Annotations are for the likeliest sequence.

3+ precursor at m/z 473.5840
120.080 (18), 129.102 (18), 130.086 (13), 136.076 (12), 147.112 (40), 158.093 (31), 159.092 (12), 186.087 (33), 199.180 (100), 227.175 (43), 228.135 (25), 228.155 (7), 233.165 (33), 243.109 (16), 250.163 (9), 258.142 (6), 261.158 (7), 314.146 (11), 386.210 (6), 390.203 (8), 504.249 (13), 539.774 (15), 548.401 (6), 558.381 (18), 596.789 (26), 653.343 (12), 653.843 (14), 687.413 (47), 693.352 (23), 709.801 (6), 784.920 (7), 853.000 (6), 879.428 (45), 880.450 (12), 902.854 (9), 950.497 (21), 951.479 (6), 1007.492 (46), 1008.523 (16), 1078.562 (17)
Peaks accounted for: 147.112 [y1 +K] | 693.352 [y6] | 879.428 [y7 +W] | 1007.492 [y9 +GA] | 504.249 [y9++] | 539.774 [y10++ +A] | 596.789 [y11++ +N] | 227.175 [b2 +IL] | 129.102 [y1-H2O] | 130.086 [y1-NH3] | 258.142 [y2-H2O] | 199.180 [a2] | 158.093 [internal NA-CO] | 186.087 [internal NA] | 228.135 [internal LN] | 243.109 [internal NAG] | 314.146 [internal NAGA] | 159.092 [immonium W]
Matches:
* ILNAGAWSRSSEK, 99%
Modifications: none
Calculated monoisotopic mass: 1417.7314 Da
Error: -0.8 ppm
Intensity explained: 63%
Backbone bonds with an ion: 6 of 12

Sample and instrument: The sample was obtained from Homo sapiens. Proteins were subjected to digestion with trypsin. The technique used to fragment the peptides was HCD.